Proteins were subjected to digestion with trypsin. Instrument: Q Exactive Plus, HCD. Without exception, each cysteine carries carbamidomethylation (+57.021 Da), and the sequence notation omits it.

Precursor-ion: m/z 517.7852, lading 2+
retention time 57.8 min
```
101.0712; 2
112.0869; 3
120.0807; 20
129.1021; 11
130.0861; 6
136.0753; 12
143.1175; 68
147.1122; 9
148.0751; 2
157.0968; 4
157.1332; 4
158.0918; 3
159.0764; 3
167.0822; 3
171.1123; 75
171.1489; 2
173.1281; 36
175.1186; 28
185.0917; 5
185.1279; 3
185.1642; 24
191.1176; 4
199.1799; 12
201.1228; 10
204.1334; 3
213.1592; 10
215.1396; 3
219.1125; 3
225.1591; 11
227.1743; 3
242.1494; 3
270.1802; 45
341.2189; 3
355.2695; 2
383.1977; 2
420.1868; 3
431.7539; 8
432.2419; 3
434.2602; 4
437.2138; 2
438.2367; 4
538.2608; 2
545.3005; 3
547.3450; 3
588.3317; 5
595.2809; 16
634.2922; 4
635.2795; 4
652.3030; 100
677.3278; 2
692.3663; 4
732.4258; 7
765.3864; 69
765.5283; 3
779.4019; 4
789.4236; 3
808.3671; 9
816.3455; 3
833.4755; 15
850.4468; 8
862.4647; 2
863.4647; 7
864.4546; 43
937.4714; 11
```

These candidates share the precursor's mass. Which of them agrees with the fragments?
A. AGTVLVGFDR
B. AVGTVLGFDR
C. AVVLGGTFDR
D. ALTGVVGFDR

Candidate C.

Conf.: 0.99
Annotated peaks: 652.3030 y_6 | 171.1123 b_2 | 765.3864 y_7 | 143.1175 a_2 | 270.1802 b_3 | 864.4546 y_8 | 175.1186 y_1 | 185.1642 internal-VL-CO | 120.0807 imm F | 595.2809 y_5 | 213.1592 internal-VL | 635.2795 y_6-NH3 | 634.2922 y_6-H2O | 158.0918 y_1-NH3 | 112.0869 imm R-NH3 | 159.0764 internal-GT | 420.1868 y_3-NH3 | 437.2138 y_3 | 538.2608 y_4 | 383.1977 y_7^2+
Apparently also in the isolation window: SLTGQLSSLK (2+, m/z 517.30): 147.1122 y_1 | 201.1228 b_2 | 434.2602 y_4 | 547.3450 y_5 | 732.4258 y_7 | 833.4755 y_8